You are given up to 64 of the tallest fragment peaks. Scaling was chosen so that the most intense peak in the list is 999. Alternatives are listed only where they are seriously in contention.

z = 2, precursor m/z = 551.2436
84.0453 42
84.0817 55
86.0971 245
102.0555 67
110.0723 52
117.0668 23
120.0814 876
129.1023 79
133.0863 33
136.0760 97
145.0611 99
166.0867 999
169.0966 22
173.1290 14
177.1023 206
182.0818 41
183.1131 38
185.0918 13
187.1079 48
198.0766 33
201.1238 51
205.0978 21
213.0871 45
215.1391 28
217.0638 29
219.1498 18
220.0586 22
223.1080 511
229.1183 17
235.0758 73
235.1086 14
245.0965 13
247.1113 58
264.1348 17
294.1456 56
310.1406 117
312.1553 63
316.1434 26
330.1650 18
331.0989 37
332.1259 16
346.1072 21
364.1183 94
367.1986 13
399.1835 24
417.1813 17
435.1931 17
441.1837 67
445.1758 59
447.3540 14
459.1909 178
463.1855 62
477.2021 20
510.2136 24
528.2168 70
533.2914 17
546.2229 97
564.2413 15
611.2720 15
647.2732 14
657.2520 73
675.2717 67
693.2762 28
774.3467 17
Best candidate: ETVM(+15.99)SEVSGF - high, 99%
Chemical formula: C46H72N10O19S
Precursor error: +2.8 ppm
Cleavages seen: 6 of 9
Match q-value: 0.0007
From protein: Bystin (BYSL, Q13895)
Location: 163-172
Taxon: Homo sapiens
Residues whose order the peaks leave open: E1-V3, S5-E6
Assignments:
166.0867,y1
223.1080,y2
310.1406,y3
330.1650,b3
477.2021,b4
693.2762,b6
205.0978,y2-H2O
213.0871,b2-H2O
312.1553,b3-H2O
459.1909,b4-H2O
546.2229,b5-H2O
675.2717,b6-H2O
102.0555,a1
117.0668,int(SG-CO)
145.0611,int(SG)
169.0966,int(VS-H2O)
173.1290,int(TV-CO)
183.1131,int(TV-H2O)
187.1079,int(VS)
201.1238,int(TV)
217.0638,int(M(+15.99)S-H2O)
229.1183,int(EV)
235.0758,int(M(+15.99)S)
247.1113,int(VM(+15.99))
346.1072,int(M(+15.99)SE-H2O)
364.1183,int(M(+15.99)SE)
435.1931,int(TVM(+15.99)S)
463.1855,int(VM(+15.99)SE)
84.0453,imm E-H2O
120.0814,imm F

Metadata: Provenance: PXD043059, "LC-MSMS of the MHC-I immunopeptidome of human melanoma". Taxon: Homo sapiens. Recorded for this sample: extract: MHC class I immunoprecipitated peptides. The peptides went into the measurement without being digested by a protease. Instrument | orbitrap.